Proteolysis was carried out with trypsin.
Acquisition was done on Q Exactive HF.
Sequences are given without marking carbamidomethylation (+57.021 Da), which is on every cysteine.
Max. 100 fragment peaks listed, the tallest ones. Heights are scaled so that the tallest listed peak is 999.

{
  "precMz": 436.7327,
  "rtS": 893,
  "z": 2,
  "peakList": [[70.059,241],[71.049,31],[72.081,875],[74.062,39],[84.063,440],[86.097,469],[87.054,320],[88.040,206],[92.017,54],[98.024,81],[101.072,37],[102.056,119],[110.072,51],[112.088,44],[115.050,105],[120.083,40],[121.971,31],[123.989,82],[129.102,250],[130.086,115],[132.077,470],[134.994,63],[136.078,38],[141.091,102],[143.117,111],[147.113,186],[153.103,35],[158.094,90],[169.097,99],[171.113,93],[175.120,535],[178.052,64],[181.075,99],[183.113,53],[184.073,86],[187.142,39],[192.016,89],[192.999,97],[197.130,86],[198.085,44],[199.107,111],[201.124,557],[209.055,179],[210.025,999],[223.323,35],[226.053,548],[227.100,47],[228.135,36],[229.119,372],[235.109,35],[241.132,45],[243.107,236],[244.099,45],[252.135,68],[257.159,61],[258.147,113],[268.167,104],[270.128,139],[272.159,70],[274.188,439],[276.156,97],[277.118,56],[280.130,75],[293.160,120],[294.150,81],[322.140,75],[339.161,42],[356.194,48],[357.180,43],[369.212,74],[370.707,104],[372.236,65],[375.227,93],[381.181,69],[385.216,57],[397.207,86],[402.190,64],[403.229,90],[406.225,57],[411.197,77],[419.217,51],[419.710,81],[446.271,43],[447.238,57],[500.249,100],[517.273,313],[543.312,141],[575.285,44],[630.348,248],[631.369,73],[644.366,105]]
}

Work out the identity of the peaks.
| m/z | ion |
|---|---|
| 175.120 | y1 |
| 274.188 | y2 |
| 403.229 | y3 |
| 517.273 | y4 |
| 630.348 | y5 |
| 243.107 | b2 |
| 356.194 | b3 |
| 158.094 | y1-NH3 |
| 257.159 | y2-NH3 |
| 385.216 | y3-H2O |
| 500.249 | y4-NH3 |
| 370.707 | y6-H2O 2+ |
| 339.161 | b3-NH3 |
| 87.054 | a1 |
| 357.180 | LNE internal |
| 72.081 | imm(V) |
| 86.097 | imm(L/I) |
| 101.072 | imm(Q) |
| 102.056 | imm(E) |
| 112.088 | imm(R-NH3) |

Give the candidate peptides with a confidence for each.
NQLNEVR (near certain)

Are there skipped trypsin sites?
None.

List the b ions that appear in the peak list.
b2 and b3.

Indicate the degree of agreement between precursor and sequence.
With a calculated m/z of 436.7329, the error comes to -0.4 ppm.

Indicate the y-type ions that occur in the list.
y1, y2, y3, y4 and y5.